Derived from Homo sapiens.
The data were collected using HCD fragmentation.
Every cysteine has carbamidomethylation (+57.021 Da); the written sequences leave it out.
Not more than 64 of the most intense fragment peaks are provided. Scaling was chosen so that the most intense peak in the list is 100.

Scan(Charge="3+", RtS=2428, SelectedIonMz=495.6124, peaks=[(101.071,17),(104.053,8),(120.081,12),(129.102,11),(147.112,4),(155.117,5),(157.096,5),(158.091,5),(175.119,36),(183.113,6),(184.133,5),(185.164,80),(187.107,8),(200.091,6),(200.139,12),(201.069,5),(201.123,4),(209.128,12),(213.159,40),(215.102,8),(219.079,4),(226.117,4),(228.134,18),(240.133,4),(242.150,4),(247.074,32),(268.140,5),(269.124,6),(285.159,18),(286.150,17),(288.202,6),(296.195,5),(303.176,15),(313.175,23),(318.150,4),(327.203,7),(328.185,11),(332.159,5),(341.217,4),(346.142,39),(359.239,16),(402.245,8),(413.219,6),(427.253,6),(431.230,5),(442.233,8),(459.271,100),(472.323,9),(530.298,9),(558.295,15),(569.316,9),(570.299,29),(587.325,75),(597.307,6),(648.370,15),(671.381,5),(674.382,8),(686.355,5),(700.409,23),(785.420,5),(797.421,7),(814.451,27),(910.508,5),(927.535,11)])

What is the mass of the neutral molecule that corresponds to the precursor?
Result 1483.815 Da; calc: (m/z − 1.00728) × 3.

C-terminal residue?
R, that is, arginine.

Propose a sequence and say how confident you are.
LVMDVLNIQGVQR
Confidence in the match: 0.99

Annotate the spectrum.
- y1, 175.119
- y2, 303.176
- y3, 402.245
- y4, 459.271
- y5, 587.325
- y6, 700.409
- y7, 814.451
- y8, 927.535
- b2, 213.159
- b5, 558.295
- b6, 671.381
- b7, 785.420
- y1-NH3, 158.091
- y2-NH3, 286.150
- y5-NH3, 570.299
- y7-NH3, 797.421
- y8-NH3, 910.508
- a2, 185.164
- a5, 530.298
- int(GV-CO), 129.102
- int(GV), 157.096
- int(DV-CO), 187.107
- int(LN-CO), 200.139
- int(DV), 215.102
- int(MD-CO), 219.079
- int(LN), 228.134
- int(IQ), 242.150
- int(MD), 247.074
- int(VLN), 327.203
- int(DVL), 328.185
- int(LNI), 341.217
- int(VMD), 346.142
- Imm-Q, 101.071
- Imm-M, 104.053

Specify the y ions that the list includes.
y1, y2, y3, y4, y5, y6, y7 and y8.

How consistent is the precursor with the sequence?
The expected m/z is 495.6133, making the error -1.8 ppm.

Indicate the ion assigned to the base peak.
The identity of the m/z 459.271 peak is y4: the last 4 residues (GVQR), charge 1+.